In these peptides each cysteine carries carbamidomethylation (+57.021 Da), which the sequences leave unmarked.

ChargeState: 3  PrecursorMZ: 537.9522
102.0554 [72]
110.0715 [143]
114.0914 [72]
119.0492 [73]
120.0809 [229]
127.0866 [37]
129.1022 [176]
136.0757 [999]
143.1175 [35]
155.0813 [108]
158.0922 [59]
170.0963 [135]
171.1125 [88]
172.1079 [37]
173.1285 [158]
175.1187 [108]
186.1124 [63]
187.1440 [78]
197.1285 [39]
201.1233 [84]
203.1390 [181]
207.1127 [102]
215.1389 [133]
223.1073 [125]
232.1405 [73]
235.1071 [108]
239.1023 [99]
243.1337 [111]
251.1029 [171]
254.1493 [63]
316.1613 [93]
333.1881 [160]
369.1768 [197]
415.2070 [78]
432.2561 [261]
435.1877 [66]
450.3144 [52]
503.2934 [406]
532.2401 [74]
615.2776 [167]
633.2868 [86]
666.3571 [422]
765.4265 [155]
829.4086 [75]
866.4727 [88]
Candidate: PGVDYTITVYAVTGR (very high)
Chemical formula: C73H114N18O23
Error: +2.7 ppm
Share of listed intensity explained: 71%
Bonds covered: 13 of 14
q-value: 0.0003
Protein: Fibronectin (FN1, Q28377)
Location: 1601-1615
Order taken from the database: P1-G2
Interpreted peaks:
  127.0866 a2
  136.0757 Imm-Y
  143.1175 internal AV-CO
  155.0813 b2
  158.0922 y1-NH3
  171.1125 internal AV
  173.1285 internal TV-CO
  175.1187 y1
  187.1440 internal TI-CO
  197.1285 internal TI-H2O
  201.1233 internal TV
  207.1127 internal YA-CO
  215.1389 internal TI
  232.1405 y2
  235.1071 internal YA
  254.1493 b3
  316.1613 y3-NH3
  333.1881 y3
  369.1768 b4
  432.2561 y4
  435.1877 internal GVDY
  503.2934 y5
  532.2401 b5
  615.2776 b6-H2O
  633.2868 b6
  666.3571 y6
  765.4265 y7
  829.4086 b8-H2O
  866.4727 y8

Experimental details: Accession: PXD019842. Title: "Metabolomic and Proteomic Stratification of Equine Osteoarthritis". Source species: Equus caballus. The sample: material: synovial fluid; extract: ProteoMiner depleted. The proteins had been digested by trypsin. The experiment used Q Exactive as its mass spectrometer.